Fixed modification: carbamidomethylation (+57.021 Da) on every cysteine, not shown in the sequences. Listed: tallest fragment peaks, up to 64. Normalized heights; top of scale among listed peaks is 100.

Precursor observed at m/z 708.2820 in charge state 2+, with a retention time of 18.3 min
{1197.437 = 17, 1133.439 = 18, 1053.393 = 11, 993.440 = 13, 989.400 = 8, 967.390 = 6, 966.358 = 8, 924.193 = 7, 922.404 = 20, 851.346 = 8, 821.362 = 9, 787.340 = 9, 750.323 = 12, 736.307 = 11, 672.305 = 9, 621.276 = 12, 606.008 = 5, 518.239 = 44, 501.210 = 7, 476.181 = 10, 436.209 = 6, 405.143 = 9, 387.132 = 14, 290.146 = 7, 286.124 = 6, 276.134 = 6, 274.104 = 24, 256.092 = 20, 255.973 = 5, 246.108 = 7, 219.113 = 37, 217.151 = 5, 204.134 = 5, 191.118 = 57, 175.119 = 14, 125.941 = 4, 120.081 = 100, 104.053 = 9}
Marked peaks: {"175.119": "y1", "290.146": "y2", "518.239": "y4", "736.307": "y6", "851.346": "y7", "966.358": "y8", "1053.393": "y9", "1197.437": "y11", "219.113": "b2", "276.134": "b3", "501.210": "y4-NH3", "787.340": "y7-CH4SO", "989.400": "y9-CH4SO", "191.118": "a2", "104.053": "imm(M)", "120.081": "imm(F)"}
Candidates:
1. FAGSSDDAM[Oxidation]PMDR (prob. 0.99)
Modifications: oxidation on M9; Elemental formula: C56H86N16O23S2; Precursor error: +0.1 ppm; Explained intensity: 61%; Bonds covered: 9 of 12; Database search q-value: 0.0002; Stretches of unproven order: F1-A2, A8-M9, P10-M11

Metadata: Proteins were cut into peptides with trypsin. Acquired on Q Exactive HF with HCD.